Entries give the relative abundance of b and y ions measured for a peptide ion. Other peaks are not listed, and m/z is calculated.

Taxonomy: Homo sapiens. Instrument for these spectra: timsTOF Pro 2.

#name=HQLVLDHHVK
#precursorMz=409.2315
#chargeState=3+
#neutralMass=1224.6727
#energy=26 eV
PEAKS
	[246.181:100] y2+
	[260.653:29] y4++
	[266.125:37] b2+
	[379.209:56] b3+
	[383.240:11] y3+
	[422.227:44] b7++
	[478.277:45] b4+
	[490.757:41] b8++
	[520.299:38] y4+
	[544.814:33] y9++
	[591.361:10] b5+
	[635.326:35] y5+
	[706.388:27] b6+
	[748.410:9] y6+
	[843.447:9] b7+
	[847.478:29] y7+
	[960.562:17] y8+
//

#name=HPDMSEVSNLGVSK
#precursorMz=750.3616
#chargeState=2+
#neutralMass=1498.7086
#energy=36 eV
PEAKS
	[234.145:40] y2+
	[235.119:16] b2+
	[390.235:51] y4+
	[697.261:16] b6+
	[704.394:31] y7+
	[796.329:31] b7+
	[803.462:100] y8+
	[883.361:31] b8+
	[997.404:36] b9+
	[1110.488:51] b10+
//

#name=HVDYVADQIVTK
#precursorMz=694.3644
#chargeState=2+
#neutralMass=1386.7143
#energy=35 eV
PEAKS
	[237.135:40] b2+
	[248.160:71] y2+
	[347.229:29] y3+
	[352.162:90] b3+
	[460.313:13] y4+
	[515.225:27] b4+
	[588.372:40] y5+
	[614.293:100] b5+
	[685.330:36] b6+
	[703.398:12] y6+
	[774.436:15] y7+
	[800.357:79] b7+
	[873.504:43] y8+
	[928.416:28] b8+
	[1036.567:26] y9+
	[1041.500:28] b9+
	[1140.568:29] b10+
	[1151.594:28] y10+
	[1250.663:12] y11+
//

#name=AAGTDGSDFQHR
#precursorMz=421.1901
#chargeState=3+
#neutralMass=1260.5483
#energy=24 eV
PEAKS
	[301.151:36] b4+
	[312.178:15] y2+
	[351.670:16] y5++
	[423.696:61] y7++
	[481.210:67] y8++
	[531.734:47] y9++
	[560.231:75] b7+
	[560.244:100] y10++
	[587.305:59] y4+
	[595.763:55] y11++
	[702.332:54] y5+
	[789.364:29] y6+
	[846.385:13] y7+
	[961.412:56] y8+
//

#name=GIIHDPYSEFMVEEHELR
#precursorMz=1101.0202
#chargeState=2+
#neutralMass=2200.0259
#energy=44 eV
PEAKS
	[288.203:67] y2+
	[421.256:19] b4+
	[536.283:100] b5+
	[554.305:46] y4+
	[812.390:69] y6+
	[1042.499:14] y8+
	[1159.542:40] b10+
//

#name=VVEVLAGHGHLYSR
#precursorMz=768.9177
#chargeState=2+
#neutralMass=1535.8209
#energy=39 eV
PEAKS
	[199.144:46] b2+
	[262.151:17] y2+
	[328.187:100] b3+
	[425.214:19] y3+
	[427.255:44] b4+
	[538.298:31] y4+
	[540.339:8] b5+
	[611.376:9] b6+
	[668.398:9] b7+
	[675.357:21] y5+
	[732.379:46] y6+
	[862.478:16] b9+
	[869.438:20] y7+
	[926.459:48] y8+
	[997.496:56] y9+
	[999.537:17] b10+
	[1110.580:40] y10+
	[1112.621:19] b11+
	[1338.691:18] y12+
//

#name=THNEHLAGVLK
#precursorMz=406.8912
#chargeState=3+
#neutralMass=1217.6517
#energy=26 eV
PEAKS
	[239.114:67] b2+
	[260.197:62] y2+
	[310.133:60] b5++
	[353.157:100] b3+
	[366.675:71] b6++
	[369.237:73] y7++
	[402.193:43] b7++
	[416.287:23] y4+
	[430.704:48] b8++
	[433.758:73] y8++
	[480.238:54] b9++
	[482.199:70] b4+
	[487.324:69] y5+
	[490.780:58] y9++
	[600.408:28] y6+
	[619.258:84] b5+
	[732.342:23] b6+
	[737.467:44] y7+
	[860.401:25] b8+
	[959.469:10] b9+
//

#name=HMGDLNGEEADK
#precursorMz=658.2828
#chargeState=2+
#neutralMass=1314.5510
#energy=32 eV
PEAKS
	[262.140:56] y2+
	[269.107:82] b2+
	[326.128:35] b3+
	[333.177:52] y3+
	[441.155:100] b4+
	[462.219:13] y4+
	[554.239:13] b5+
	[591.262:44] y5+
	[648.284:73] y6+
	[668.282:51] b6+
	[725.304:29] b7+
	[762.326:29] y7+
	[854.346:39] b8+
	[875.411:58] y8+
	[983.389:41] b9+
	[990.437:26] y9+
	[1047.459:59] y10+
	[1054.426:27] b10+
	[1169.453:12] b11+
	[1178.499:78] y11+
//

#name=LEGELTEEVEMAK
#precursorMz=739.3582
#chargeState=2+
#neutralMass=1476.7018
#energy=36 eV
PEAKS
	[243.134:62] b2+
	[300.155:38] b3+
	[349.190:77] y3+
	[429.198:59] b4+
	[478.233:52] y4+
	[542.282:100] b5+
	[577.301:96] y5+
	[706.344:65] y6+
	[772.372:86] b7+
	[835.387:52] y7+
	[901.415:44] b8+
	[936.434:65] y8+
	[1000.483:17] b9+
	[1049.518:52] y9+
	[1235.582:15] y11+
//

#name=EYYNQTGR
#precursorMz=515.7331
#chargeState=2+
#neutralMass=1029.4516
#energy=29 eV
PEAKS
	[232.140:13] y2+
	[293.113:14] b2+
	[333.188:59] y3+
	[461.247:52] y4+
	[575.290:67] y5+
	[738.353:100] y6+
	[901.416:4] y7+
//

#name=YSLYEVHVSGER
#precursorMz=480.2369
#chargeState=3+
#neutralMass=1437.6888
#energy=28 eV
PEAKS
	[251.103:11] b2+
	[342.675:34] y6++
	[361.183:27] y3+
	[364.187:40] b3+
	[392.209:48] y7++
	[448.215:100] y4+
	[456.730:48] y8++
	[527.250:10] b4+
	[538.262:59] y9++
	[547.283:46] y5+
	[568.275:65] b10++
	[594.804:72] y10++
	[638.320:63] y11++
	[684.342:77] y6+
	[783.411:22] y7+
	[912.453:34] y8+
	[1075.517:31] y9+
//

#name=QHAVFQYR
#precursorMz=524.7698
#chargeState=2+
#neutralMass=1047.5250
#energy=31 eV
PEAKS
	[266.125:63] b2+
	[466.241:14] y3+
	[613.309:35] y4+
	[712.378:100] y5+
	[783.415:57] y6+
//